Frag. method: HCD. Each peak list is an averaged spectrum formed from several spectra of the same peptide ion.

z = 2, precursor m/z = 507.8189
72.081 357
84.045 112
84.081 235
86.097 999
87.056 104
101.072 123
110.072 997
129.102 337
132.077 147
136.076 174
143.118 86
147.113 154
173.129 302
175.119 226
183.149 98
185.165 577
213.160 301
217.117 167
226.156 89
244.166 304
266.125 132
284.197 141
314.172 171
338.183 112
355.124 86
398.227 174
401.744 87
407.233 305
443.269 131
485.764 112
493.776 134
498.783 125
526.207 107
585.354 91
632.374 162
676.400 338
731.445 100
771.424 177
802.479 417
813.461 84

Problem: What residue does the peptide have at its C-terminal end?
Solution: Lysine, K.

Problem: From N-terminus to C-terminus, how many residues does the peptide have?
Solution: Length: 9 residues.

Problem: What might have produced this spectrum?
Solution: IVAVLDRTK
P(correct): 0.99

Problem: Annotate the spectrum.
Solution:
- 86.097: imm. L/I
- 185.165: a2
- 802.479: y7
- 72.081: imm. V
- 129.102: y1-H2O
- 213.160: b2
- 84.081: imm. K-NH3
- 632.374: y5
- 147.113: y1
- 284.197: b3
- 731.445: y6
- 401.744: y7++